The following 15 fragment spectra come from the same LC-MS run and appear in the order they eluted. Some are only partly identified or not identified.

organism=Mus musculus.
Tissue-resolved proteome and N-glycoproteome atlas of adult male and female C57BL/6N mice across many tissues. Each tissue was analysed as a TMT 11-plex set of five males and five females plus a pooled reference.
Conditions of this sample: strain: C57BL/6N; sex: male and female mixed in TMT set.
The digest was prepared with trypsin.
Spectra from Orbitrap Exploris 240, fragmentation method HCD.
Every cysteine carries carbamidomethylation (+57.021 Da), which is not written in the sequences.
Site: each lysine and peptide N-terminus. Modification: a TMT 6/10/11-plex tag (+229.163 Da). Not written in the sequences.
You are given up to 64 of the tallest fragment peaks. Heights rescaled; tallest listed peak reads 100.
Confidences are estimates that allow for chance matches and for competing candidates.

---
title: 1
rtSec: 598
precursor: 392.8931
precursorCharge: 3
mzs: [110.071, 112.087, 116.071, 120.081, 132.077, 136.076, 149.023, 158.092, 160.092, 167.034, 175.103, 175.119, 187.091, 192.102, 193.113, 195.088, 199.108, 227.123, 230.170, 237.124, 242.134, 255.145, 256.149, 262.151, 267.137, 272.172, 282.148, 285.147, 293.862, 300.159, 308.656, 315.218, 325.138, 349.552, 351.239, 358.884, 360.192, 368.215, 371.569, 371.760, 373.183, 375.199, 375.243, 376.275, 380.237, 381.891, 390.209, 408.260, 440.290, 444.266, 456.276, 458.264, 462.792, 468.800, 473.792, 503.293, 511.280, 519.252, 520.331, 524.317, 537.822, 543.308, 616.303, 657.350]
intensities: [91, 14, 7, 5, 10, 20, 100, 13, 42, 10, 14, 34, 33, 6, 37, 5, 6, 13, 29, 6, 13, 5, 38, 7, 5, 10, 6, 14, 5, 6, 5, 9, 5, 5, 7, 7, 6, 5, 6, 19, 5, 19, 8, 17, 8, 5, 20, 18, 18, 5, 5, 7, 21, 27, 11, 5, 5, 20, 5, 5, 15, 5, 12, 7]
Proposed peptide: RSSNLQSR
Estimated probability: 90%
Alternative assignments: none found
Chemical formula: C44[13C]4H86N17[15N]O16
Bonds covered: 4 of 7
Order not shown by the fragments: R1-N4
Marked peaks:
mz,ion
112.087,imm R-NH3
158.092,y1-NH3
175.119,y1
230.170,tag ion
262.151,y2
373.183,y3-NH3
390.209,y3
456.276,b2-NH3
458.264,b6++
503.293,y4
543.308,b3-NH3
657.350,b4-NH3

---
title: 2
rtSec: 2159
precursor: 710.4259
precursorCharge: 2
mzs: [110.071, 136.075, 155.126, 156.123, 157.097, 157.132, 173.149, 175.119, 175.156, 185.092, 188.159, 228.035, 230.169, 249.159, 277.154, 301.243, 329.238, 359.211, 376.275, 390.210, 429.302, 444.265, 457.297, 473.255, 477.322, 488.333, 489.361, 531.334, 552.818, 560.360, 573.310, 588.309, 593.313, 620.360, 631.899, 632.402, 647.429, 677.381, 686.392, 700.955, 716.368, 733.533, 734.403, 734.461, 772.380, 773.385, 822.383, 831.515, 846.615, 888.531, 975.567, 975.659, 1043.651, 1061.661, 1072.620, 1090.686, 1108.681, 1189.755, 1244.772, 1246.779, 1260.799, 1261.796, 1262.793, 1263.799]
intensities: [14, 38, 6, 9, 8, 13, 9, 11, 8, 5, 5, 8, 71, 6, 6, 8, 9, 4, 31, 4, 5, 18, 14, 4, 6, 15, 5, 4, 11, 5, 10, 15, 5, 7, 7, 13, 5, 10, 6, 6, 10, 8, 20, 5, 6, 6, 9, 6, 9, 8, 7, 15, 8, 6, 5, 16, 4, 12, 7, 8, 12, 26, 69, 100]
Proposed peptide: ETLVTPSSK
Estimated probability: 40%
Alternative assignments: none found
Marked peaks:
mz,ion
230.169,tag ion
359.211,b1
376.275,y1
531.334,y8++
1061.661,y8

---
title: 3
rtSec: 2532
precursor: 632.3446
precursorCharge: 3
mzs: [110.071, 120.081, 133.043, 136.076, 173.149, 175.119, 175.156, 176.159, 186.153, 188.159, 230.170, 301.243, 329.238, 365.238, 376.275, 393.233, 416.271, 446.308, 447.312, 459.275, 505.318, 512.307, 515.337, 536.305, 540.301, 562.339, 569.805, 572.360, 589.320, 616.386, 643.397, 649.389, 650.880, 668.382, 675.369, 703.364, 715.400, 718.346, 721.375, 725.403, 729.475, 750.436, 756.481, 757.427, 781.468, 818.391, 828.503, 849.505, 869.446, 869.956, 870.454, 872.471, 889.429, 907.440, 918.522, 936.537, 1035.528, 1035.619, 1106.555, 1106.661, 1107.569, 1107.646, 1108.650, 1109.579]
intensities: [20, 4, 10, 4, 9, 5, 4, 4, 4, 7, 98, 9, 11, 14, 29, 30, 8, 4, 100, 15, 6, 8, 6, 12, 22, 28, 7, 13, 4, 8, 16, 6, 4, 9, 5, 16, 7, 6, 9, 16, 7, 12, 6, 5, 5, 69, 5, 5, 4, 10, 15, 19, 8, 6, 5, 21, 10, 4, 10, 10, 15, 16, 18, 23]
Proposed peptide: EALVDKGEEFSGR
Estimated probability: 55%
Alternative assignments: none found
Marked peaks:
mz,ion
120.081,imm F
175.119,y1
230.170,tag ion
515.337,a3
569.805,y8++
650.880,b8++
715.400,b9++
757.427,b5
Looks chimeric with: TQIAICPNNHEVHIYEK [z=4] - y1 376.275, b2 459.275, y2 505.318, b3 572.360, b4 643.397, y3 668.382, b5 756.481, y4 781.468, y5 918.522

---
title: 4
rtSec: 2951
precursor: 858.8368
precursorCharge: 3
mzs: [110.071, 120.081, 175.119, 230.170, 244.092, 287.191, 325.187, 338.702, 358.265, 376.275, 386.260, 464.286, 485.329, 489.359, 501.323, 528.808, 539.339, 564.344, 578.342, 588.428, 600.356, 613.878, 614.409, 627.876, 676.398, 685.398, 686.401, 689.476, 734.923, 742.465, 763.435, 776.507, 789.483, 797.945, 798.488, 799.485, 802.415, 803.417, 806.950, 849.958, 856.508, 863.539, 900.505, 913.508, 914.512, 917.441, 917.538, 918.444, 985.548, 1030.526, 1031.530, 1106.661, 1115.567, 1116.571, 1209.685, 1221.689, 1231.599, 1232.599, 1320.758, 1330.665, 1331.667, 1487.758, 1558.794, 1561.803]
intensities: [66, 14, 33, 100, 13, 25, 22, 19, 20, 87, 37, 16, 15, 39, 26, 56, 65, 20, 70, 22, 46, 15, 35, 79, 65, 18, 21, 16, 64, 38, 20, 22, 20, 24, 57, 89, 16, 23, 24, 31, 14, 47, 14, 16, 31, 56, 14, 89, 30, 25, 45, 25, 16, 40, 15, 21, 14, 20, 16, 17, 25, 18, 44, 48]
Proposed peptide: GGKPEEVVVDGSVSSTVLK
Estimated probability: 99%
Alternative assignments: none found
Chemical formula: C105[13C]12H199N24[15N]3O36
Bonds covered: 15 of 18
Order not shown by the fragments: G2-E5
Marked peaks:
mz,ion
230.170,tag ion
287.191,b1
358.265,y1-H2O
376.275,y1
464.286,b5++
489.359,y2
528.808,b6++
578.342,b7++
588.428,y3
627.876,b8++
689.476,y4
734.923,b10++
763.435,b11++
776.507,y5
797.945,b12-H2O++
806.950,b12++
863.539,y6
1106.661,y9
1221.689,y10
1320.758,y11

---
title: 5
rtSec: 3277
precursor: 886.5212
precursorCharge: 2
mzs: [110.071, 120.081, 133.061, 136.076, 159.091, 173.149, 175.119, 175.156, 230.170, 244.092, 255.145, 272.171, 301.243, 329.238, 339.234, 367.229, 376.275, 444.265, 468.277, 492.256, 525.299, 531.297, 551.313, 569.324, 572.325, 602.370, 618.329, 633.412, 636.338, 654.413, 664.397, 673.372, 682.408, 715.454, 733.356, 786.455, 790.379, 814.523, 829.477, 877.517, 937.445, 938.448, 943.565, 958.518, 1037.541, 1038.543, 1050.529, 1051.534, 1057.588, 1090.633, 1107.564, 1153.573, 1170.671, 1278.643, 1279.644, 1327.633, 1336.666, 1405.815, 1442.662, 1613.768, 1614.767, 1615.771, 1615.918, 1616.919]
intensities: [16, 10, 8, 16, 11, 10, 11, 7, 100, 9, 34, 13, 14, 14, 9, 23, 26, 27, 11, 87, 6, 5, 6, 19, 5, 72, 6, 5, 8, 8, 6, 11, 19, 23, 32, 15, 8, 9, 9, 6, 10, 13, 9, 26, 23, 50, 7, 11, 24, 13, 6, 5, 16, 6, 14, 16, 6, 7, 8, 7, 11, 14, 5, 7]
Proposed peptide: HTTIFEVLPEK
Estimated probability: 99%
Alternative assignments: none found
Chemical formula: C77[13C]8H136N16[15N]2O22
Bonds covered: 9 of 10
Order not shown by the fragments: P9-E10
Marked peaks:
mz,ion
110.071,imm H
120.081,imm F
230.170,tag ion
339.234,a1
367.229,b1
376.275,y1
468.277,b2
551.313,b3-H2O
569.324,b3
602.370,y3
654.413,a4
664.397,b4-H2O
682.408,b4
715.454,y4
814.523,y5
829.477,b5
877.517,precursor-H2O++
943.565,y6
958.518,b6
1057.588,b7
1090.633,y7
1170.671,b8
1405.815,y10

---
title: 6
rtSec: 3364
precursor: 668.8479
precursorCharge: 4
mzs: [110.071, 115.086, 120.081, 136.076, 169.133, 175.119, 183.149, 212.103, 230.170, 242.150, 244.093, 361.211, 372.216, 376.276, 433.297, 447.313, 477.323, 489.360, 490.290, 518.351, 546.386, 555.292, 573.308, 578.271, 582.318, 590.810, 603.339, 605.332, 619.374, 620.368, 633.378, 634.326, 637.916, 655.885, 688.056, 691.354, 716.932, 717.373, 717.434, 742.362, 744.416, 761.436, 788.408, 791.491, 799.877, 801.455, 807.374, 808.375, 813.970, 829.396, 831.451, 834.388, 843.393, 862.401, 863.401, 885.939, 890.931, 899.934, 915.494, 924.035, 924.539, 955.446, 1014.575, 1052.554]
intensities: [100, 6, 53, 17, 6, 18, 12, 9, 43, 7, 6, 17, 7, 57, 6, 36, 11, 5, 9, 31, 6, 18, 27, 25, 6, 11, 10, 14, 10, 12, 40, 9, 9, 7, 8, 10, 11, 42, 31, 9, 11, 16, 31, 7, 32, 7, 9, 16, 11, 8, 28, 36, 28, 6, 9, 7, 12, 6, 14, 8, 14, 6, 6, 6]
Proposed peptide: MPFPVNHGASSEDSLLQDAAK
Estimated probability: 99%
Alternative assignments: none found
Chemical formula: C111[13C]8H188N28[15N]2O37S
Bonds covered: 17 of 20
Order not shown by the fragments: P2-F3, P4-V5, S11-E12
Marked peaks:
mz,ion
110.071,imm H
120.081,imm F
230.170,tag ion
242.150,internal LQ
244.093,internal QD
361.211,b1
372.216,y5-H2O++
376.276,y1
447.313,y2
518.351,y3
555.292,b8++
590.810,b9++
605.332,b3
633.378,y4
634.326,b10++
742.362,b12++
744.416,y5-NH3
761.436,y5
799.877,b13++
801.455,b5
834.388,b14-H2O++
843.393,b14++
890.931,b15-H2O++
899.934,b15++
915.494,b6
1052.554,b7

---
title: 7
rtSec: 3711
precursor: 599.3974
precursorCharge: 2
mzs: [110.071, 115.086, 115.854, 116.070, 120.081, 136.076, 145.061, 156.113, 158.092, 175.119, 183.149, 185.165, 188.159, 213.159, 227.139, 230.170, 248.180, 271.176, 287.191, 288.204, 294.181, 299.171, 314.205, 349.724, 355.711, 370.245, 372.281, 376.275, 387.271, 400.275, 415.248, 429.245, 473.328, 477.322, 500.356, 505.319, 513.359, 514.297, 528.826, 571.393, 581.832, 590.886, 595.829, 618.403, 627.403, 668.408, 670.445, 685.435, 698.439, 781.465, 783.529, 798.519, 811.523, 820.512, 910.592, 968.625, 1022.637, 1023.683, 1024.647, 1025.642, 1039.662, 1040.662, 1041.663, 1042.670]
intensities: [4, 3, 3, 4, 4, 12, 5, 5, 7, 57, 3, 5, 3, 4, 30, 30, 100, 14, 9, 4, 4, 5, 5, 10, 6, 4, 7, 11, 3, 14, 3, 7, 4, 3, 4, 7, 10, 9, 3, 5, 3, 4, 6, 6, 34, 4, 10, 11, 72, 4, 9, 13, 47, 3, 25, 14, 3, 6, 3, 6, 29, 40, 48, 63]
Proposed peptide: GLLNAIVIR
Estimated probability: 99%
Alternative assignments: none found
Chemical formula: C52[13C]4H101N14[15N]O13
Bonds covered: 8 of 8
Order not shown by the fragments: none
Marked peaks:
mz,ion
158.092,y1-NH3
175.119,y1
230.170,tag ion
271.176,y2-NH3
287.191,b1
288.204,y2
299.171,internal LNA
370.245,y3-NH3
372.281,a2
387.271,y3
400.275,b2
500.356,y4
513.359,b3
571.393,y5
590.886,precursor-NH3++
627.403,b4
668.408,y6-NH3
670.445,a5
685.435,y6
698.439,b5
783.529,a6
798.519,y7
811.523,b6
910.592,b7
1023.683,b8

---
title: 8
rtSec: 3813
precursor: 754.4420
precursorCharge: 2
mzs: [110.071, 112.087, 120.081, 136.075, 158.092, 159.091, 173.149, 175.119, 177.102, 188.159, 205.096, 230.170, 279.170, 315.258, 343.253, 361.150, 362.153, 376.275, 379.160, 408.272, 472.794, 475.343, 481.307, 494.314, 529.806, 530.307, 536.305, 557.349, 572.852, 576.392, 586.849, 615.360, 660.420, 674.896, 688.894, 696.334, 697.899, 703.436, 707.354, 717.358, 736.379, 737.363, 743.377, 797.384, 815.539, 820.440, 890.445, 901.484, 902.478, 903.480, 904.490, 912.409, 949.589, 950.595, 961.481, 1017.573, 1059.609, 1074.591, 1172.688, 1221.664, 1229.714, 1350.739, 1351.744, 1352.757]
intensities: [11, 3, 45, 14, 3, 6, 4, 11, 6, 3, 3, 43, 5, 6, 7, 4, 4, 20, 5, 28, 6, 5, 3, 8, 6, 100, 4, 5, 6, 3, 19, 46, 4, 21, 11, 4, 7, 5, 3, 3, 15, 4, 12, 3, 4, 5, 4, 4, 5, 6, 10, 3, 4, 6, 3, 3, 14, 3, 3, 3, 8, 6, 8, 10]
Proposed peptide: LKDEDLGFL
Estimated probability: 99%
Alternative assignments: none found
Chemical formula: C64[13C]8H116N12[15N]2O20
Bonds covered: 7 of 8
Order not shown by the fragments: K2-D3
Marked peaks:
mz,ion
120.081,imm F
177.102,internal GF-CO
205.096,internal GF
230.170,tag ion
279.170,y2
315.258,a1
343.253,b1
472.794,b4++
530.307,b5++
586.849,b6++
615.360,b7++
688.894,b8++
717.358,internal KDED
815.539,b3
1059.609,b5
1172.688,b6
1229.714,b7

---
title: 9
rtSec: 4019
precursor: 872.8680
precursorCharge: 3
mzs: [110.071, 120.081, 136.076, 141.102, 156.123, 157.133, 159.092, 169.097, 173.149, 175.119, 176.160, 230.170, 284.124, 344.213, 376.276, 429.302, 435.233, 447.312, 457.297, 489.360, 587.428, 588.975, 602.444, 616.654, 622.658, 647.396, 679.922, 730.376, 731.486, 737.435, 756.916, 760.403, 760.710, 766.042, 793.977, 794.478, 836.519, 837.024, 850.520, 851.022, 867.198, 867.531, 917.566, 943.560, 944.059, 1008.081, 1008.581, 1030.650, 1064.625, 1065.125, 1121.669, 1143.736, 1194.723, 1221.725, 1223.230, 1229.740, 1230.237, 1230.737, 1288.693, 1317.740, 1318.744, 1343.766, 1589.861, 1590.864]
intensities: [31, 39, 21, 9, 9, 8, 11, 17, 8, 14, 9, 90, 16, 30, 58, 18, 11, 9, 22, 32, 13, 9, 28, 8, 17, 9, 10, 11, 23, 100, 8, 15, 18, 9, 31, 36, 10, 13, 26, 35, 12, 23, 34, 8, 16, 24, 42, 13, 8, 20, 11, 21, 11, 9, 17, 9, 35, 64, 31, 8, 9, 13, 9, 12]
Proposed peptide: KNNGKEDLIWEILK
Estimated probability: 99%
Alternative assignments: none found
Chemical formula: C109[13C]16H206N24[15N]4O31
Bonds covered: 9 of 13
Order not shown by the fragments: N2-E6
Marked peaks:
mz,ion
159.092,imm W
230.170,tag ion
376.276,y1
489.360,y2
587.428,b1
602.444,y3
679.922,b6++
731.486,y4
737.435,b7++
793.977,b8++
794.478,b8++ isotope
850.520,b9++
851.022,b9++ isotope
867.198,precursor-NH3+++
867.531,precursor-NH3+++ isotope
917.566,y5
943.560,b10++
944.059,b10++ isotope
1008.081,b11++
1008.581,b11++ isotope
1030.650,y6
1064.625,b12++
1143.736,y7

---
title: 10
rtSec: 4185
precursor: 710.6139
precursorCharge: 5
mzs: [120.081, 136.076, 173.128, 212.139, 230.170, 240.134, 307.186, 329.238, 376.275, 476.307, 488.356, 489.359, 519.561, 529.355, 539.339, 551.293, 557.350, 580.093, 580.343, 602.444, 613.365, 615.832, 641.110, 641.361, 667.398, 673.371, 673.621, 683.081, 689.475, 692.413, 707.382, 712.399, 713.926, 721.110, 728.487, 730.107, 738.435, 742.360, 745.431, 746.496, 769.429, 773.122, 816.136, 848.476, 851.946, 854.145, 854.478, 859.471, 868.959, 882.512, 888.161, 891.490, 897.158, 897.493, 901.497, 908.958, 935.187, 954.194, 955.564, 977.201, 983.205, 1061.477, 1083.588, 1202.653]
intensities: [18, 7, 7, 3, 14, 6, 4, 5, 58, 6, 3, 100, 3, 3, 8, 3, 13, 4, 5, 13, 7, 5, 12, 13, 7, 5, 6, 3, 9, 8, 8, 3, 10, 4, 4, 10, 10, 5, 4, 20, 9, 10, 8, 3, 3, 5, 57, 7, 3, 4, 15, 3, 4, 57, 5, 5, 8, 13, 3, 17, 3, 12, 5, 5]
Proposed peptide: VFHILDKDKSGFIEEDELGSILK
Estimated probability: 99%
Alternative assignments: none found
Chemical formula: C152[13C]16H270N32[15N]4O46
Bonds covered: 15 of 22
Order not shown by the fragments: I4-D8, K9-F12
Marked peaks:
mz,ion
120.081,imm F
230.170,tag ion
307.186,b3++
329.238,b1
376.275,y1
476.307,b2
489.359,y2
602.444,y3
613.365,b3
689.475,y4
692.413,b12+++
713.926,b8++
728.487,y5-H2O
730.107,b13+++
746.496,y5
773.122,b14+++
816.136,b15+++
854.478,b16+++
897.493,b17+++
935.187,b18+++
954.194,b19+++
983.205,b20+++
Looks chimeric with: DLVPDLSNFYAQYK [z=3] - y2 539.339, b3 557.350, y3 667.398, y4 738.435, b5 769.429, b6 882.512, y5 901.497, b8 1083.588

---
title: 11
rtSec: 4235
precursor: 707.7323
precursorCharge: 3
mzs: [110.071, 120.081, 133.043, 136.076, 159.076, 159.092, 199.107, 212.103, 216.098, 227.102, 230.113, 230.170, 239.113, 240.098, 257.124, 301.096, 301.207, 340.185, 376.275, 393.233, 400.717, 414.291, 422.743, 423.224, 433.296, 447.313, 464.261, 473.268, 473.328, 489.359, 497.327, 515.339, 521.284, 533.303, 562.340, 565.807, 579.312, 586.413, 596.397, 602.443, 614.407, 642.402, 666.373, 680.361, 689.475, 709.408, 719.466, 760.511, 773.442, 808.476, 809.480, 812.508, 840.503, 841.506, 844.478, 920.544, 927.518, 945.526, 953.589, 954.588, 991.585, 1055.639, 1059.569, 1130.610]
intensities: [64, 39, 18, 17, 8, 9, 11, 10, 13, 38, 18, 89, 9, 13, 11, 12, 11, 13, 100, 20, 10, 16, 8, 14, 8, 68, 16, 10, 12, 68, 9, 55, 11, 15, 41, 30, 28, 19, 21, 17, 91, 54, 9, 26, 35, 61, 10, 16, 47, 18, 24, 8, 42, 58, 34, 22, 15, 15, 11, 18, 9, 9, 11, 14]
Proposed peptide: LALDMATNAACASLLK
Estimated probability: 99%
Alternative assignments: none found
Chemical formula: C86[13C]8H163N21[15N]2O27S2
Bonds covered: 13 of 15
Order not shown by the fragments: L1-A2, L3-D4
Marked peaks:
mz,ion
133.043,imm C(cam)
230.170,tag ion
257.124,internal NAA
376.275,y1
414.291,b2
489.359,y2
602.443,y3
642.402,b4
689.475,y4
760.511,y5
773.442,b5
844.478,b6
920.544,y6
927.518,b7-H2O
945.526,b7
991.585,y7
1059.569,b8
1130.610,b9
Looks chimeric with: ALTVPELTQQVFDAK [z=3] - y2 447.313, b3 515.339, y3 562.340, b4 614.407, y4 709.408, y5 808.476, b6 840.503, b7 953.589

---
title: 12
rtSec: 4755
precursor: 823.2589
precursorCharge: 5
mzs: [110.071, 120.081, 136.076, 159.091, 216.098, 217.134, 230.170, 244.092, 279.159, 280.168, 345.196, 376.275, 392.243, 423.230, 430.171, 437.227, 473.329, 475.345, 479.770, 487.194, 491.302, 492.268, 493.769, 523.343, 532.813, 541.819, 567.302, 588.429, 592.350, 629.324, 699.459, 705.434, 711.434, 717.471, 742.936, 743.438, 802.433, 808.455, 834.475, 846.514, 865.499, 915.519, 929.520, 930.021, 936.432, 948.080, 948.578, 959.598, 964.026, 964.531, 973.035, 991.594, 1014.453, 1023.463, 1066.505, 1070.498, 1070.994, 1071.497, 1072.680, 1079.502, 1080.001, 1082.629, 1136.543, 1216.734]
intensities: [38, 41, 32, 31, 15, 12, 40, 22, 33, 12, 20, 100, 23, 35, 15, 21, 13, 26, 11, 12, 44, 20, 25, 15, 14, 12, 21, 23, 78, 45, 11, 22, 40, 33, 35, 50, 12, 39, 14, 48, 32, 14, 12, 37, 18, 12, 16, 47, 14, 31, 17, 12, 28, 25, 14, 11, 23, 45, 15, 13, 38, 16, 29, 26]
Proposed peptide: FDHPFLFIIFEEHTQSPIFVGKVVDPTHK
Estimated probability: 45%
Alternative assignments: FDHPFLFIIFEEHTQSPLFVGKVVDPTHK, 45%
Mass alone cannot separate the I and L versions.
Marked peaks under the best match:
mz,ion
110.071,imm H
120.081,imm F
230.170,tag ion
376.275,y1
437.227,b5++
492.268,b2
493.769,b6++
567.302,b7++
629.324,b3
711.434,y4
808.455,y5-H2O
948.080,y13++
948.578,y13++ isotope
991.594,y14++

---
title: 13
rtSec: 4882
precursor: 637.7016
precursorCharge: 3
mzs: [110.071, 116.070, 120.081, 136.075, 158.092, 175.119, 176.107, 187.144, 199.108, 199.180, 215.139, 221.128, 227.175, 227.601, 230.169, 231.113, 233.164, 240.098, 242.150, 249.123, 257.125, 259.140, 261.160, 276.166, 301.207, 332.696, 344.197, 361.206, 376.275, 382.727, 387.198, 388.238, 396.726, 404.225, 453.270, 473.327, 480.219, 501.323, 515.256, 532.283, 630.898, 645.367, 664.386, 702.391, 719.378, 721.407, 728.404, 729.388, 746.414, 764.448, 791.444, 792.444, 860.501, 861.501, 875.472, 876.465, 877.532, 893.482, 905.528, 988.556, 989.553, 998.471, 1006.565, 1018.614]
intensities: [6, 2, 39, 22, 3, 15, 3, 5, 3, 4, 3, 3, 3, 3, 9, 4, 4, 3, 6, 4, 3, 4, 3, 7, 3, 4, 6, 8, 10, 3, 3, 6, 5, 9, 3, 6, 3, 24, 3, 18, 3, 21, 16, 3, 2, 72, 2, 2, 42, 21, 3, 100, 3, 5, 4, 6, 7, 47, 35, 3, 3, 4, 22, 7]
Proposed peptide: ASLYGAILFTLQQTR
Estimated probability: 99%
Alternative assignments: none found
Chemical formula: C85[13C]4H144N21[15N]O24
Bonds covered: 14 of 14
Order not shown by the fragments: none
Marked peaks:
mz,ion
120.081,imm F
136.075,imm Y
158.092,y1-NH3
175.119,y1
187.144,internal TL-CO
199.180,internal IL-CO
215.139,internal TL
221.128,internal FT-CO
227.175,internal IL
230.169,tag ion
231.113,internal FT-H2O
233.164,internal LF-CO
242.150,internal LQ
249.123,internal FT
257.125,internal QQ
259.140,y2-NH3
261.160,internal LF
276.166,y2
301.207,b1
387.198,y3-NH3
388.238,b2
404.225,y3
473.327,a3
501.323,b3
515.256,y4-NH3
532.283,y4
645.367,y5
664.386,b4
721.407,b5
728.404,y6-H2O
729.388,y6-NH3
746.414,y6
764.448,a6
792.444,b6
875.472,y7-H2O
877.532,a7
893.482,y7
905.528,b7
988.556,y8-H2O
989.553,y8-H2O isotope
1006.565,y8
1018.614,b8

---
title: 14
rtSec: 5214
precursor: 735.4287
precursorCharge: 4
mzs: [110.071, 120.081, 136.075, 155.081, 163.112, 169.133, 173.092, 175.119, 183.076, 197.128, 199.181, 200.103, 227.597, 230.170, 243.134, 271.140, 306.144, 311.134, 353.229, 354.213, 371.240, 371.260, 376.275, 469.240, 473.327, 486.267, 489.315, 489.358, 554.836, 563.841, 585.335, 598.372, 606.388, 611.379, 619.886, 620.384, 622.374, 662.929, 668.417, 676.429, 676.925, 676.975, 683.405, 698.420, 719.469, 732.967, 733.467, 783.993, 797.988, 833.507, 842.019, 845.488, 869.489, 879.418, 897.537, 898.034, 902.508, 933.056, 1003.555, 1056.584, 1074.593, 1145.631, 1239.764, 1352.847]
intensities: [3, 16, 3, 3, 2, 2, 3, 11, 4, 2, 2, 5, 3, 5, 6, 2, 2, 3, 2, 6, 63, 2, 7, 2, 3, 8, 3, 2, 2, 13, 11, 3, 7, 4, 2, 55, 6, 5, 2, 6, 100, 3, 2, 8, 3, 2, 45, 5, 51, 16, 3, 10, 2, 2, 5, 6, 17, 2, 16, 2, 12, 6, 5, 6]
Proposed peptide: GLLRPSTATLLLEAQAATGFLVDPVR
Estimated probability: 99%
Alternative assignments: none found
Chemical formula: C130[13C]4H225N34[15N]O38
Bonds covered: 16 of 25
Order not shown by the fragments: G1-T9, P24-V25
Marked peaks:
mz,ion
120.081,imm F
155.081,internal TA-H2O
169.133,internal PV-CO
173.092,internal TA
175.119,y1
197.128,internal PV
200.103,internal AQ
230.170,tag ion
243.134,internal LE
271.140,internal AQA
306.144,internal TGF
353.229,y3-H2O
354.213,y3-NH3
371.240,y3
469.240,y4-NH3
486.267,y4
554.836,b9-H2O++
563.841,b9++
585.335,y5
611.379,b10-H2O++
620.384,b10++
668.417,b11-NH3++
676.925,b11++
698.420,y6
733.467,b12++
797.988,b13++
833.507,b14++
845.488,y7
897.537,b15++
898.034,b15++ isotope
902.508,y8
933.056,b16++
1003.555,y9
1056.584,y10-H2O
1074.593,y10
1145.631,y11
1239.764,b10
1352.847,b11

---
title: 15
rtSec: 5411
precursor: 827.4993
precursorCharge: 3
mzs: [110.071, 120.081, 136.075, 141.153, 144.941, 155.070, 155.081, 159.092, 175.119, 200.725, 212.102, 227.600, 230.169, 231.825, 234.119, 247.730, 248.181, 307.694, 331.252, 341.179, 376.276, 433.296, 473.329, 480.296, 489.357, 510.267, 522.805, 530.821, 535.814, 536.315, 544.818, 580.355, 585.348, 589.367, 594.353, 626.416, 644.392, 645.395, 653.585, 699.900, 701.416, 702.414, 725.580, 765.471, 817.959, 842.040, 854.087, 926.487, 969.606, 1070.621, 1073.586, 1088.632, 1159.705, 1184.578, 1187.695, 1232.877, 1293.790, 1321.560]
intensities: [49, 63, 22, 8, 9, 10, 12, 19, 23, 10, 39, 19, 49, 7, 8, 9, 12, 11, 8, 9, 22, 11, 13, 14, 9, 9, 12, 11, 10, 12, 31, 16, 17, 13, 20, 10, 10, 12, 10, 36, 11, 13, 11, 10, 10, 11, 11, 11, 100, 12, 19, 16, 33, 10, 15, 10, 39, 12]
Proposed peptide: LRDPYITVPNLPGILTSLIR
Estimated probability: 90%
Alternative assignments: none found
Chemical formula: C112[13C]4H195N28[15N]O30
Bonds covered: 7 of 19
Order not shown by the fragments: L1-D3, P4-T7, P9-N10, P12-L15, T16-I19
Marked peaks:
mz,ion
136.075,imm Y
175.119,y1
230.169,tag ion
307.694,b3++
535.814,b7-H2O++
536.315,b7-H2O++ isotope
544.818,b7++
585.348,b8-H2O++
589.367,y5
594.353,b8++
699.900,b10++
969.606,y9
1070.621,b7-H2O
1088.632,b7
1159.705,a8
1187.695,b8
1293.790,y12